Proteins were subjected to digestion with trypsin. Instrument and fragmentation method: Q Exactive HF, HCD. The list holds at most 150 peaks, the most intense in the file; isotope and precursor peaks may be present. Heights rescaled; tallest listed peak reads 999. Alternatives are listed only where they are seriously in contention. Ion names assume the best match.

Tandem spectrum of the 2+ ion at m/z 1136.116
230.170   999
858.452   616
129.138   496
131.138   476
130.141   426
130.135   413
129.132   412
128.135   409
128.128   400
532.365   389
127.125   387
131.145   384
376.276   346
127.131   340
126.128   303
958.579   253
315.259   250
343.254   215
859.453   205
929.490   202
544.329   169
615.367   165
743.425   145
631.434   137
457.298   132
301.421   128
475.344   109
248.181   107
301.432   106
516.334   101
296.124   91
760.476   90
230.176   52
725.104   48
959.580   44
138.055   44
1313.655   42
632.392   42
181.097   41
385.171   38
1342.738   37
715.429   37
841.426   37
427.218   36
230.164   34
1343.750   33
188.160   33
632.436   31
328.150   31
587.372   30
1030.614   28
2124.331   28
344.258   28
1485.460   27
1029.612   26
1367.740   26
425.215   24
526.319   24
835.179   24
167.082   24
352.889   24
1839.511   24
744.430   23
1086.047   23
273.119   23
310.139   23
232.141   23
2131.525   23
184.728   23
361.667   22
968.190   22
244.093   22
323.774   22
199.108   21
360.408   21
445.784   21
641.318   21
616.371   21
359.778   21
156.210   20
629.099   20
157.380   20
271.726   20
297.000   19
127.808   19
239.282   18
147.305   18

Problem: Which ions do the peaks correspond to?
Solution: 376.276: y1 +K[+229.1629], 475.344: y2 +V, 532.365: y3 +G, 631.434: y4 +V, 760.476: y5 +E, 958.579: y7 +PT, 1029.612: y8 +A, 1342.738: y11 +PSE, 343.254: b1 +[+229.1629]-I, 457.298: b2 +N, 544.329: b3 +S, 615.367: b4 +A, 743.425: b5 +Q, 858.452: b6 +D, 929.490: b7 +A, 1313.655: b11, 526.319: b3-H2O, 841.426: b6-NH3, 315.259: a1, 516.334: a3, 587.372: a4, 715.429: a5, 181.097: internal-PT-H2O, 199.108: internal-PT, 244.093: internal-QD, 273.119: internal-NSA, 310.139: internal-PTE-H2O, 328.150: internal-PTE, 385.171: internal-APSE, 427.218: internal-PTEV, 230.170: intact tag, 126.128: reporter, 127.125: reporter, 127.131: reporter, 128.128: reporter, 128.135: reporter, 129.132: reporter, 129.138: reporter, 130.135: reporter, 130.141: reporter, 131.138: reporter, 131.145: reporter, 344.258: b1+i, 616.371: b4+i, 632.436: y4+i, 744.430: b5+i, 859.453: b6+i, 959.580: y7+i, 1030.614: y8+i, 1343.750: y11+i

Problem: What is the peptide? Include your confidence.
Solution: [+229.1629]-INSAQDAPSEAPTEVGVK[+229.1629] (near certain, 99%)

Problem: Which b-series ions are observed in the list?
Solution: b1, b2, b3, b4, b5, b6, b7 and b11.